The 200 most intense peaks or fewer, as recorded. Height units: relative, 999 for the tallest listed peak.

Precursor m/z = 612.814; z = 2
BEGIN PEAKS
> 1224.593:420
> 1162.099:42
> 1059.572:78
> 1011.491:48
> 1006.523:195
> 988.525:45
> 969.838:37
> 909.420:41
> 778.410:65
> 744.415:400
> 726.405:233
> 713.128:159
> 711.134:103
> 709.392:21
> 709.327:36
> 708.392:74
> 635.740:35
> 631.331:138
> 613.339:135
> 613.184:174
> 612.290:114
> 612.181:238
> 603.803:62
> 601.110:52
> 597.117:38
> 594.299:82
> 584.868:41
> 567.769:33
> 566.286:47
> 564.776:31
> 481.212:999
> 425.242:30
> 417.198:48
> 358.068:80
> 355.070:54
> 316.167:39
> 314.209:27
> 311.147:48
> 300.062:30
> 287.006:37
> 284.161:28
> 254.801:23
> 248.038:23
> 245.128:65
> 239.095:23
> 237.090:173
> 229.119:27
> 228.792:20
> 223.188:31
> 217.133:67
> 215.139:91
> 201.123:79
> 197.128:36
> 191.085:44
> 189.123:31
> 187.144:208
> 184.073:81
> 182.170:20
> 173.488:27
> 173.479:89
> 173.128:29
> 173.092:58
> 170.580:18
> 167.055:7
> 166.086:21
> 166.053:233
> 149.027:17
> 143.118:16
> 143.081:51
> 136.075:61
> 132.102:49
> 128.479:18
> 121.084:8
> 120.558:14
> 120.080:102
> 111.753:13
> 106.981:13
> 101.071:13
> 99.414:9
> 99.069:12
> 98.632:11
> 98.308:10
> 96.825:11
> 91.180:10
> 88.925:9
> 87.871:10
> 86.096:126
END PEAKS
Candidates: {"TLTSLDIPFAM[+15.9949]": "99%"}
PTMs: oxidation on M11
Formula: C55H89N11O18S
Organism: Homo sapiens
Measured neutral mass: 1223.613 Da
Peak annotations:
imm L/I	86.096
imm F	120.080
imm F M+1	121.084
y_1	166.053
y_1 M+1	167.055
y_2-64	173.092
SL-28 internal	173.128
a_2	187.144
b_2-18	197.128
SL internal	201.123
b_2	215.139
PF-28 internal	217.133
LD internal	229.119
y_2	237.090
PF internal	245.128
PFA internal	316.167
TSLD internal	417.198
y_4	481.212
y_5	594.299
parent-18^2	603.803
b_6	631.331
y_6	709.327
b_7-18	726.405
b_7	744.415
b_10	1059.572

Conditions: Taxonomy: Homo sapiens. Recorded for this sample: run type: fraction series; strain: SK-N-MC expressing HLA-A*02:01; material: cells; health: Ewing sarcoma; treatment: untreated; extract: HLA class I peptides (bb7.2 immunoprecipitation); fraction: 2. Which protease was used? None; the peptides were measured undigested. Acquisition instrument: Orbitrap Fusion.